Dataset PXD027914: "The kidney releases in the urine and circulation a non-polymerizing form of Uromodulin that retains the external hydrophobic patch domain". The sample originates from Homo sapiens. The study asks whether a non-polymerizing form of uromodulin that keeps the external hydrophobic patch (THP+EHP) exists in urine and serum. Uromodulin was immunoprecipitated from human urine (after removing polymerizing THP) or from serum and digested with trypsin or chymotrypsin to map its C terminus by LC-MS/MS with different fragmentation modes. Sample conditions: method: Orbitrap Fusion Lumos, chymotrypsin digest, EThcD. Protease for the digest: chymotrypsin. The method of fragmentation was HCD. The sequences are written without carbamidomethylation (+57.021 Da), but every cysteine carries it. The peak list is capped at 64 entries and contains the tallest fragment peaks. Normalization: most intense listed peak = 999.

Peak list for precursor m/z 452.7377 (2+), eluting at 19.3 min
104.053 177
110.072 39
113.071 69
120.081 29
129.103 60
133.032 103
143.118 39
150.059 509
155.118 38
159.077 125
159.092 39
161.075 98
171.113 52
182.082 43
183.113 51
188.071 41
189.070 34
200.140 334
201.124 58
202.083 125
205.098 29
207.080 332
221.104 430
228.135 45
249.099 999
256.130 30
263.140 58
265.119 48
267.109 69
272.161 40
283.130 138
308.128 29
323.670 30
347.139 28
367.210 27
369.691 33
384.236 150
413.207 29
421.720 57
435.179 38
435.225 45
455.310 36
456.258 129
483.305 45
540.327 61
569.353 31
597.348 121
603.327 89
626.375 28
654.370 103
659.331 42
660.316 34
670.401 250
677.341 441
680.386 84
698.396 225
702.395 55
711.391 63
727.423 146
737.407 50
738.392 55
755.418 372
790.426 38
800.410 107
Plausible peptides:
* NIRVGGTGM, probability 99%
Modified residues: none
Molecular formula: C36H65N13O12S
Error: +1.3 ppm
Bond coverage: 8 of 8
Organism: Homo sapiens
Observed mass: 903.461 Da
Termini: one end was not made by the enzyme
Annotation: {"104.053": "immonium M", "150.059": "y1+", "159.077": "int. GT", "189.070": "y2-H2O+", "200.140": "a2+", "207.080": "y2+", "228.135": "b2+", "308.128": "y3+", "347.139": "y4-H2O+", "367.210": "b3-NH3+", "384.236": "b3+", "455.310": "a4+", "483.305": "b4+", "540.327": "b5+", "569.353": "a6+", "597.348": "b6+", "659.331": "y7-H2O+", "660.316": "y7-NH3+", "670.401": "a7+", "677.341": "y7+", "680.386": "b7-H2O+", "698.396": "b7+", "727.423": "a8+", "737.407": "b8-H2O+", "738.392": "b8-NH3+", "755.418": "b8+", "790.426": "y8+"}